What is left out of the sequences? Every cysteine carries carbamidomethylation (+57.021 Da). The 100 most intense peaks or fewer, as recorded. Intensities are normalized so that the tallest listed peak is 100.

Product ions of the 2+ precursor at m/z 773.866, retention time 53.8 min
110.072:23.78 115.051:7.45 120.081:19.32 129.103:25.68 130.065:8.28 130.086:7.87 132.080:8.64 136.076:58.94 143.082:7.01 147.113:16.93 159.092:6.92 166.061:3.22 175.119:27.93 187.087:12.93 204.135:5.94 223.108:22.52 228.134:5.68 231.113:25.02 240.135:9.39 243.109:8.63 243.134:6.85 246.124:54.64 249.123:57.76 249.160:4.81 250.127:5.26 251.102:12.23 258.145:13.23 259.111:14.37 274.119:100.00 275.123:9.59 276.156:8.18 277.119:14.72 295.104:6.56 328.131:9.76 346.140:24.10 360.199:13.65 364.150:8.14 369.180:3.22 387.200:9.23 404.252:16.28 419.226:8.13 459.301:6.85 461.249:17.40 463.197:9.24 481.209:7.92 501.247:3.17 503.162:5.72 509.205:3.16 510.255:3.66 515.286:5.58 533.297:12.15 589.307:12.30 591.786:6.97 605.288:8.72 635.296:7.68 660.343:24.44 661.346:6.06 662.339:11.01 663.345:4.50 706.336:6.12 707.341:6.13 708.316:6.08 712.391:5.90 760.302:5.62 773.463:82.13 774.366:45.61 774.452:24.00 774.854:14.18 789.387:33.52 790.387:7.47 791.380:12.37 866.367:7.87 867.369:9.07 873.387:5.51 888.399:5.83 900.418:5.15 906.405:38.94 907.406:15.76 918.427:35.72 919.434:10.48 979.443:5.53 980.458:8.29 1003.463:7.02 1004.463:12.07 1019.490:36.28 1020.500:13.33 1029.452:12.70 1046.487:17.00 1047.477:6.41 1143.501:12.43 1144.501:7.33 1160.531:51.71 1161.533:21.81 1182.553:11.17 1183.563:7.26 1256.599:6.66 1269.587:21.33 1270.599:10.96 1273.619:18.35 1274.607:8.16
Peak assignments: 159.092 imm(W), 175.119 y1, 246.124 a2, 274.119 b2, 275.123 b2 isotope, 360.199 y3, 387.200 b3, 461.249 y4, 501.247 b4, 589.307 y5, 660.343 y6, 661.346 y6 isotope, 789.387 y7, 790.387 y7 isotope, 900.418 y8-H2O, 918.427 y8, 919.434 y8 isotope, 1029.452 y9-NH3, 1046.487 y9, 1143.501 y10-NH3, 1144.501 y10-NH3 isotope, 1160.531 y10, 1161.533 y10 isotope, 1256.599 y11-NH3, 1273.619 y11
Proposed sequence: SWINQEEAQTGQR 99%
Modifications: none | Species: Mus musculus | Stretches of unproven order: S1-W2, G11-Q12

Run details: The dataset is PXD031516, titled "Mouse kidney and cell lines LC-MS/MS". Species of origin: Mus musculus. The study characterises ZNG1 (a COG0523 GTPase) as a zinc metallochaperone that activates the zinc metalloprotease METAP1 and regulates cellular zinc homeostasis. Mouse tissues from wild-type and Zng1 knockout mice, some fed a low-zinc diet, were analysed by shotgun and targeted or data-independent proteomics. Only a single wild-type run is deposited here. Sample details: genotype: wild type. Proteins were digested with trypsin. The fragments were produced by HCD.